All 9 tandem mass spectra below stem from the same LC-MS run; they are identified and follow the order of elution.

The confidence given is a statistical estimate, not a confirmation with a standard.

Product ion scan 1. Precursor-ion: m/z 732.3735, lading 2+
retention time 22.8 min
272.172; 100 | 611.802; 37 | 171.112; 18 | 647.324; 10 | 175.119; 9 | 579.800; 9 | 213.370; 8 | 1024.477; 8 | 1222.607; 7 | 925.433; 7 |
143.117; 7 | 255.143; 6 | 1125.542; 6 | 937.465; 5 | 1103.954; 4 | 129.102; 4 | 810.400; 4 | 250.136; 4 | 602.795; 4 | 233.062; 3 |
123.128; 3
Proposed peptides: {"GIAPTVDAM[Oxidation]ESTKK": "90%"}
PTMs: oxidation on M9; Elemental formula: C61H106N16O23S; Monoisotopic mass: 1462.7337 Da; Measured neutral mass: 1462.732 Da; Residues the ladder does not order: G1-I2, T5-V6, A8-K14
Interpreted peaks: 129.10 y1-H2O; 143.12 a2; 171.11 b2; 579.80 y11-CH4SO²⁺; 602.80 y11-H2O²⁺; 611.80 y11²⁺; 647.32 y12²⁺; 810.40 y7; 925.43 y8; 937.47 b10-CH4SO; 1125.54 y10; 1222.61 y11

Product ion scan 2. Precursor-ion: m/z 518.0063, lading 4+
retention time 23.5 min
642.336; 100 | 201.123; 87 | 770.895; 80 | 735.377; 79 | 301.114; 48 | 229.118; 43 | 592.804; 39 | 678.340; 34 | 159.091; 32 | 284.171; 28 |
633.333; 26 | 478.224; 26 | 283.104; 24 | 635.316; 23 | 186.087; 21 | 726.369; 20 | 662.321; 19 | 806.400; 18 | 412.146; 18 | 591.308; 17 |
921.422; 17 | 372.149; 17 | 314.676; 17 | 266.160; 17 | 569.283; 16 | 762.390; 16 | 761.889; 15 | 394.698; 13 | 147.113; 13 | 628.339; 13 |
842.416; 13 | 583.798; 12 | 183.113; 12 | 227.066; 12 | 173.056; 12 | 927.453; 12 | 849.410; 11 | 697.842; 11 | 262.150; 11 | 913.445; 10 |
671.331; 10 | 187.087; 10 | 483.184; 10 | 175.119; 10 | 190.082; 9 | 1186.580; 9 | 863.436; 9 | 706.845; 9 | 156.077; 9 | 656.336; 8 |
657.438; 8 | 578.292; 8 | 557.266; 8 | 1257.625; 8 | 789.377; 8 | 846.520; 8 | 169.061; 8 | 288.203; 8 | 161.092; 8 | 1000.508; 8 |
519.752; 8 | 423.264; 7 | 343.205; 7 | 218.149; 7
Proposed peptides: {"VEDGQAWVTRPSDSKEHK": "99%"}
PTMs: none; Elemental formula: C88H137N27O31; Monoisotopic mass: 2067.9974 Da; Measured neutral mass: 2067.996 Da; Residues the ladder does not order: V1-E2, G4-Q5, T9-R10, P11-D13, S14-E16
Interpreted peaks: 147.11 y1; 159.09 immonium W; 173.06 internal DG; 186.09 internal GQ; 201.12 a2; 229.12 b2; 262.15 y4-H2O²⁺; 266.16 y2-H2O; 284.17 y2; 301.11 internal DGQ; 314.68 y5²⁺; 372.15 internal DGQA; 583.80 y10-H2O²⁺; 592.80 y10²⁺; 628.34 y5; 633.33 y11-H2O²⁺; 642.34 y11²⁺; 726.37 y12-H2O²⁺; 735.38 y12²⁺; 761.89 y13-H2O²⁺; 762.39 y13-H2O²⁺ M+1; 770.90 y13²⁺; 863.44 y15²⁺; 927.45 y8

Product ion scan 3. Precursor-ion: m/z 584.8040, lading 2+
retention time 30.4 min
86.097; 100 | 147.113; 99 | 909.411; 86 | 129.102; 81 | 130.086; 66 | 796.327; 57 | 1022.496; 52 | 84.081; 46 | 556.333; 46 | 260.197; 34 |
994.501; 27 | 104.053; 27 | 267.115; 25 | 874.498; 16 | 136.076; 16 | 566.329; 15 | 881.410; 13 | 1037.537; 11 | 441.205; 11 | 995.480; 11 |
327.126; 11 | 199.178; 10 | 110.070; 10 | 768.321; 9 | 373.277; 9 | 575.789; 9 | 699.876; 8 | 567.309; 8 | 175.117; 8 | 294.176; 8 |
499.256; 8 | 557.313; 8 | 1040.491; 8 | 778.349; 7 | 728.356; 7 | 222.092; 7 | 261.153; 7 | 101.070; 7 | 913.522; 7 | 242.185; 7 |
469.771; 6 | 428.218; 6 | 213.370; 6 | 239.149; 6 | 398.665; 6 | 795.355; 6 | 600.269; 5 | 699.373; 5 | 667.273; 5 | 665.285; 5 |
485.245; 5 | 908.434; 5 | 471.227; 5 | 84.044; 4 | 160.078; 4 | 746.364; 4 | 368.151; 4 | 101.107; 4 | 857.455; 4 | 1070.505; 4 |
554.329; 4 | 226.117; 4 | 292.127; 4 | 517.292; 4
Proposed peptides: {"MYSREELLK": "95%"}
PTMs: none; Elemental formula: C51H85N13O16S; Monoisotopic mass: 1167.5958 Da; Measured neutral mass: 1167.593 Da; Residues the ladder does not order: M1-Y2, S3-E6
Interpreted peaks: 84.04 immonium E-H2O; 84.08 immonium K-NH3; 86.10 immonium L/I; 101.11 immonium K; 104.05 immonium M; 129.10 y1-H2O; 130.09 y1-NH3; 136.08 immonium Y; 147.11 y1; 242.19 y2-H2O; 260.20 y2; 267.12 a2; 373.28 y3; 398.67 b6²⁺; 796.33 b6; 874.50 y7; 909.41 b7; 994.50 a8; 1022.50 b8

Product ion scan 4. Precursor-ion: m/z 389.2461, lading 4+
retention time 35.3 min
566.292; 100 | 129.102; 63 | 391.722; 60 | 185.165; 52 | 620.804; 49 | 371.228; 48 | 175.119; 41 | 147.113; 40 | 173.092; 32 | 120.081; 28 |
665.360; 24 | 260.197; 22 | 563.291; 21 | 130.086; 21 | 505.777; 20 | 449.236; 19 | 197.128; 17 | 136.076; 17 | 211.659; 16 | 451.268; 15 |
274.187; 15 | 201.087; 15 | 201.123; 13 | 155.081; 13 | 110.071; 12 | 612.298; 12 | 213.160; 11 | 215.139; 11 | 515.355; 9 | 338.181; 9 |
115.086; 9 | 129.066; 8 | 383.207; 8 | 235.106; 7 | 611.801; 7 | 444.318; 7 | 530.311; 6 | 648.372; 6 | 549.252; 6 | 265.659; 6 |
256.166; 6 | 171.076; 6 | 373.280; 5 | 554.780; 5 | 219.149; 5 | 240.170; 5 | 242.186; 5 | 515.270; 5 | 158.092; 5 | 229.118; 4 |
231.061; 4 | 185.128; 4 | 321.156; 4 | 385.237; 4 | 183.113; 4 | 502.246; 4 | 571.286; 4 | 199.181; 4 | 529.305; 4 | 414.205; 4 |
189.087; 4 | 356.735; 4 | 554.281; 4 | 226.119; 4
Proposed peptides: {"KKPLTDDKLAAILK": "90%"}
PTMs: none; Elemental formula: C71H128N18O20; Monoisotopic mass: 1552.9552 Da; Measured neutral mass: 1552.955 Da; Residues the ladder does not order: P3-L9
Interpreted peaks: 129.10 b2²⁺; 130.09 y1-NH3; 147.11 y1; 240.17 b2-NH3; 242.19 y2-H2O; 260.20 y2; 373.28 y3; 444.32 y4; 515.36 y5

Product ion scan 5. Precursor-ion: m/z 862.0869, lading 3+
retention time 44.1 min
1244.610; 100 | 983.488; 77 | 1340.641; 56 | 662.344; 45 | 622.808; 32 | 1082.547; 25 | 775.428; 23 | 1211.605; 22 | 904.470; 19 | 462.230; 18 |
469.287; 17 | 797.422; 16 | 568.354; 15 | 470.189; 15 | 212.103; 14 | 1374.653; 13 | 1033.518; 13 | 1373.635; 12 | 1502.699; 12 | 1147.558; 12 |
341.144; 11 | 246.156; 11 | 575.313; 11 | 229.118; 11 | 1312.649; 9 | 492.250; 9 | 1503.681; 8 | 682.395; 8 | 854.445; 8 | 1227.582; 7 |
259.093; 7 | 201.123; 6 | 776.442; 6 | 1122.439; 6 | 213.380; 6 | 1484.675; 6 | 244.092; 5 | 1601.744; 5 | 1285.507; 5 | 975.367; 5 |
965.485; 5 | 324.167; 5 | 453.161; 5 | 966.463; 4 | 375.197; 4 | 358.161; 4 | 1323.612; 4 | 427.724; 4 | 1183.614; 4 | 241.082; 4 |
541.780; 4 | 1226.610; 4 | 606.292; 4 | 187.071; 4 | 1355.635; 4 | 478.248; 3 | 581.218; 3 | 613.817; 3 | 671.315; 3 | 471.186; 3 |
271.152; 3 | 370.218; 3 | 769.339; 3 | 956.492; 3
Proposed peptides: {"NRVVVNDGEVEEPNEEISLSEAR": "99%"}
PTMs: none; Elemental formula: C106H174N32O43; Monoisotopic mass: 2583.2413 Da; Measured neutral mass: 2583.239 Da; Residues the ladder does not order: N1-R2, A22-R23
Interpreted peaks: 187.07 internal GE; 201.12 internal IS; 212.10 internal PN; 229.12 internal EV; 241.08 internal EE-H2O; 244.09 internal NE; 246.16 y2; 259.09 internal EE; 271.15 b2; 341.14 internal EPN; 358.16 internal EVE; 370.22 b3; 375.20 y3; 427.72 b8²⁺; 462.23 y4; 469.29 b4; 470.19 internal EEPN; 492.25 b9²⁺; 541.78 b10²⁺; 568.35 b5; 575.31 y5; 622.81 y11²⁺; 662.34 y6; 682.40 b6; 775.43 y7; 797.42 b7; 854.45 b8; 904.47 y8; 965.49 b9-H2O; 966.46 b9-NH3; 983.49 b9; 1033.52 y9; 1082.55 b10; 1147.56 y10; 1211.61 b11; 1226.61 y11-H2O; 1227.58 y11-NH3; 1244.61 y11; 1312.65 a12; 1323.61 b12-NH3; 1340.64 b12; 1355.64 y12-H2O; 1373.64 y12; 1484.68 y13-H2O; 1502.70 y13; 1601.74 y14

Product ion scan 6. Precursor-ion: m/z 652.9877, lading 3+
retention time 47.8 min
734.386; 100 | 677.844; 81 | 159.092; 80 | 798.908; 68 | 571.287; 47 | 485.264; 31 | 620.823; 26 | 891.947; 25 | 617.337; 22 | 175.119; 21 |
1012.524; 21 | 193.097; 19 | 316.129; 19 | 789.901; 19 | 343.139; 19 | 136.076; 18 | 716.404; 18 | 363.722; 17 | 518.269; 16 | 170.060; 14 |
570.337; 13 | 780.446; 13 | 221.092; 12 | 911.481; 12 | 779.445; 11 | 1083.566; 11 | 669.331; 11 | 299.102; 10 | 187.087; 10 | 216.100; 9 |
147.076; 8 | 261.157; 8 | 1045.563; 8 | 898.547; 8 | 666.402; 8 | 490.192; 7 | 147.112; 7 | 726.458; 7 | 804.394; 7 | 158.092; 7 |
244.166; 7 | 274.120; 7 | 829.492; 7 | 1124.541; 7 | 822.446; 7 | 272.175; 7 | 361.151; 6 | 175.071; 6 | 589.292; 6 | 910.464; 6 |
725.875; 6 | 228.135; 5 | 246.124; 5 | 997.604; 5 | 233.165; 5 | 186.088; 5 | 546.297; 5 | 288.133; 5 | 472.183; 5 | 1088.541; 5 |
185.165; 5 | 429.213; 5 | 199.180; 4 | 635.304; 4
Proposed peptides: {"SSWELNVGDQDRPLGQR": "99%"}
PTMs: none; Elemental formula: C82H129N27O29; Monoisotopic mass: 1955.9450 Da; Measured neutral mass: 1955.941 Da; Residues the ladder does not order: G8-D9, Q10-D11, P13-Q16
Interpreted peaks: 147.08 a2; 158.09 y1-NH3; 159.09 immonium W; 175.07 b2; 175.12 y1; 186.09 internal GQ; 228.14 internal LN; 246.12 internal SW-CO; 274.12 internal SW; 288.13 internal WE-CO; 316.13 internal WE; 343.14 b3-H2O; 361.15 b3; 363.72 y6²⁺; 429.21 internal WEL; 472.18 b4-H2O; 485.26 y8²⁺; 490.19 b4; 570.34 y5; 571.29 y10²⁺; 620.82 y11²⁺; 669.33 y12-NH3²⁺; 677.84 y12²⁺; 725.88 y13-NH3²⁺; 734.39 y13²⁺; 789.90 y14-H2O²⁺; 798.91 y14²⁺; 891.95 y15²⁺; 1124.54 y10-NH3

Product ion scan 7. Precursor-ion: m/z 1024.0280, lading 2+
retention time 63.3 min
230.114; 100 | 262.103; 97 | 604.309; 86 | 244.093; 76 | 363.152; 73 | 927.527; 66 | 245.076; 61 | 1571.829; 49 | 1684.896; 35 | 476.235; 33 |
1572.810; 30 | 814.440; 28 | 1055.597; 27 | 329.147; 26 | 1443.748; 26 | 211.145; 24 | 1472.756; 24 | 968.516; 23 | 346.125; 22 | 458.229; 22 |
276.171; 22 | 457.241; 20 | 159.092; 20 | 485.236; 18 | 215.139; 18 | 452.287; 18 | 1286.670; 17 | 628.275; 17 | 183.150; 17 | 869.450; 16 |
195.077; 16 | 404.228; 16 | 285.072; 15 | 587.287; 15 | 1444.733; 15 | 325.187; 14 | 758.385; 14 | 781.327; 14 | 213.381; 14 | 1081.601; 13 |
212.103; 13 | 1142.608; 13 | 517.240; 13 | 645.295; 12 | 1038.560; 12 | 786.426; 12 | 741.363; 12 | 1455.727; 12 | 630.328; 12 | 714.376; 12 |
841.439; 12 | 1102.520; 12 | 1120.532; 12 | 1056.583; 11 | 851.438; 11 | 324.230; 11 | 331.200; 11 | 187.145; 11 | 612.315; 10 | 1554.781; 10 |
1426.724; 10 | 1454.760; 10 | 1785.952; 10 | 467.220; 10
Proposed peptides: {"FKQAEPLIQSGSWVLTQD": "99%"}
PTMs: none; Elemental formula: C93H143N23O29; Monoisotopic mass: 2046.0422 Da; Measured neutral mass: 2046.041 Da; Residues the ladder does not order: F1-K2, P6-L7, G11-S12, Q17-D18
Interpreted peaks: 159.09 immonium W; 183.15 internal PL-CO; 187.15 internal LT-CO; 211.15 internal PL; 212.10 internal TQ-H2O; 215.14 internal LT; 230.11 internal TQ; 244.09 y2-H2O; 245.08 y2-NH3; 262.10 y2; 276.17 b2; 324.23 internal PLI; 329.15 internal QAE; 346.13 y3-NH3; 363.15 y3; 404.23 b3; 452.29 internal PLIQ; 457.24 internal KQAE; 458.23 y4-H2O; 476.24 y4; 587.29 b5-NH3; 604.31 b5; 786.43 b14²⁺; 814.44 b7; 927.53 b8; 1038.56 b9-NH3; 1055.60 b9; 1102.52 y10-H2O; 1120.53 y10; 1142.61 b10; 1286.67 b12; 1426.72 y13-NH3; 1443.75 y13; 1454.76 b13-H2O; 1455.73 b13-NH3; 1472.76 b13; 1554.78 b14-NH3; 1571.83 b14; 1572.81 y14; 1684.90 b15; 1785.95 b16

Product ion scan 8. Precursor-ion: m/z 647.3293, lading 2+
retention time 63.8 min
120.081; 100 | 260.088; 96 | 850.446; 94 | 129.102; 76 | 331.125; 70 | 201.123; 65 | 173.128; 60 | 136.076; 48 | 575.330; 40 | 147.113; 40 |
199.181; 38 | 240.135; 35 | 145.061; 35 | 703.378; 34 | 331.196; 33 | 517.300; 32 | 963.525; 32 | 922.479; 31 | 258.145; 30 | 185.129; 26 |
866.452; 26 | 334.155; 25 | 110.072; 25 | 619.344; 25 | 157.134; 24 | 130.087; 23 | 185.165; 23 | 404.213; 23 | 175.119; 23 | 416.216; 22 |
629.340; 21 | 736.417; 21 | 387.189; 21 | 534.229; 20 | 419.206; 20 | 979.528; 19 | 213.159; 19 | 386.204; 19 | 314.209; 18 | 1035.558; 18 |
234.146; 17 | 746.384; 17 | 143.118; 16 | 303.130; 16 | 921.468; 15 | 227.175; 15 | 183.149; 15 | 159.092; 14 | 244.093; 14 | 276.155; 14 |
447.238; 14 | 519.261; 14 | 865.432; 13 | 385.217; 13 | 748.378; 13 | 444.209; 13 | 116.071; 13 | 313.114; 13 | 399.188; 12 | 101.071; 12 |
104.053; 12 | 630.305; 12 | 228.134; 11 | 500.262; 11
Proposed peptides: {"SGDAIFWLQEK": "99%"}
PTMs: none; Elemental formula: C60H88N14O18; Monoisotopic mass: 1292.6401 Da; Measured neutral mass: 1292.644 Da; Residues the ladder does not order: S1-G2
Interpreted peaks: 101.07 immonium Q; 120.08 immonium F; 129.10 y1-H2O; 130.09 y1-NH3; 145.06 b2; 147.11 y1; 157.13 internal AI-CO; 159.09 immonium W; 185.13 internal AI; 244.09 internal GDA; 258.15 y2-H2O; 260.09 b3; 276.16 y2; 303.13 a4; 313.11 b4-H2O; 331.13 b4; 334.16 internal FW; 386.20 y3-H2O; 387.19 y3-NH3; 404.21 y3; 416.22 a5; 444.21 b5; 447.24 internal IFW; 517.30 y4; 703.38 y5; 850.45 y6; 963.53 y7

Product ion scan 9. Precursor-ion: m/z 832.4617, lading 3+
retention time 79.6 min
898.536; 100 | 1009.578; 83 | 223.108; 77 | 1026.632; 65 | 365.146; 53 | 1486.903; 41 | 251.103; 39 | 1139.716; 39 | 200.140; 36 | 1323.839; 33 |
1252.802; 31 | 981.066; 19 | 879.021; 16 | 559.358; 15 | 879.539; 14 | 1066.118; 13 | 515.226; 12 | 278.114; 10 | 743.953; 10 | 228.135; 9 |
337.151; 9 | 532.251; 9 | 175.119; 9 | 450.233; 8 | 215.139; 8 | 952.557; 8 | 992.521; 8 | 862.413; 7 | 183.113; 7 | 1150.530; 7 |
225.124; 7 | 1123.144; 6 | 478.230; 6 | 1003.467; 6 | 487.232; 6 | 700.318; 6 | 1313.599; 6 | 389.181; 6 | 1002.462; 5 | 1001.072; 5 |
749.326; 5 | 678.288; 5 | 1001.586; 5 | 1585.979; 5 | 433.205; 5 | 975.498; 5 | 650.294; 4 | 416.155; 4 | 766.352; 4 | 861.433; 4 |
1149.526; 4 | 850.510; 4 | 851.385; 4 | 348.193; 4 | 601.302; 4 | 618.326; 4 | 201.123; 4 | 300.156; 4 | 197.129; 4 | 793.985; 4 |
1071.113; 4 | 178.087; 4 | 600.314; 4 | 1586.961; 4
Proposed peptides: {"SYNIGGFGNVYALIKPLEGLTLR": "99%"}
PTMs: none; Elemental formula: C116H183N29O32; Monoisotopic mass: 2494.3584 Da; Measured neutral mass: 2494.363 Da; Residues the ladder does not order: S1-Y2, P16-E18, G19-L22
Interpreted peaks: 175.12 y1; 197.13 internal LT-H2O; 200.14 internal NI-CO; 215.14 internal LT; 223.11 a2; 228.14 internal NI; 251.10 b2; 278.11 internal YN; 300.16 internal LEG; 337.15 a3; 348.19 internal YAL; 365.15 b3; 450.23 a4; 478.23 b4; 559.36 y5; 743.95 y13²⁺; 850.51 y15²⁺; 879.02 y16²⁺; 898.54 y8; 952.56 y17²⁺; 981.07 y18²⁺; 1001.07 y19-NH3²⁺; 1009.58 y19²⁺; 1026.63 y9; 1066.12 y20²⁺; 1123.14 y21²⁺; 1139.72 y10; 1252.80 y11; 1323.84 y12; 1486.90 y13; 1585.98 y14

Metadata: Sampled organism(s): Maribacter sp. MAR_2009_72. The study asks how particle-associated Maribacter strains degrade laminarin without a canonical polysaccharide utilization locus. Maribacter sp. MAR_2009_72 was grown on limiting casamino acids alone or with added laminarin, glucose or galactose, in triplicate cultures, and whole-cell proteomes were compared. Experimental condition: strain: MAR_2009_72 (DSM 29384); material: cells; medium: HaHa_100V with 0.3 g/L casamino acids; treatment: galactose; dose: 2 g/L; time: harvest at OD600 0.25. For digestion, trypsin was used. Fragmentation by HCD; spectra measured on Q Exactive HF.